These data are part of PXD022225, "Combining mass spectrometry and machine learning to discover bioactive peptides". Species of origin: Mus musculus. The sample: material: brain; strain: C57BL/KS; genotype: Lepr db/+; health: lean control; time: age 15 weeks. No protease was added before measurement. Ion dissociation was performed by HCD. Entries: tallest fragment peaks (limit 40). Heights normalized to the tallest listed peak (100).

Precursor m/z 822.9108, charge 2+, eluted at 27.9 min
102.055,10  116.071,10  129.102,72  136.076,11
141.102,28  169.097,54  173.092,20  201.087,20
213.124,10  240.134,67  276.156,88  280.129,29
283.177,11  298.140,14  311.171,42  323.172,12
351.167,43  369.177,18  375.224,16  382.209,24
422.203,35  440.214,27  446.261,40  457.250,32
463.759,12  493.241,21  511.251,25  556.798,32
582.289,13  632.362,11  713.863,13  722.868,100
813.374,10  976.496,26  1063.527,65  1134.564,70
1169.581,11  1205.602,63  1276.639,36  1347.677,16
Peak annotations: 102.055 a1, 141.102 int AP-CO, 169.097 int AP, 173.092 a2, 201.087 b2, 240.134 int APA, 276.156 y2, 280.129 b3-H2O, 298.140 b3, 311.171 int APAA, 351.167 b4-H2O, 369.177 b4, 375.224 y3, 382.209 int PAAAA, 422.203 b5-H2O, 440.214 b5, 446.261 y4, 493.241 b6-H2O, 511.251 b6, 582.289 b7, 632.362 y6, 713.863 y15-H2O++, 722.868 y15++, 976.496 y9, 1063.527 y10, 1134.564 y11, 1205.602 y12, 1276.639 y13, 1347.677 y14
Sequence: EAPAAAASSEQSVAVKE, probability 99%
Chemical formula: C68H113N19O28
Intensity explained: 82%
Cleavages seen: 11 of 16
From protein: Brain acid soluble protein 1 (Basp1, Q91XV3)
Observed mass: 1643.807 Da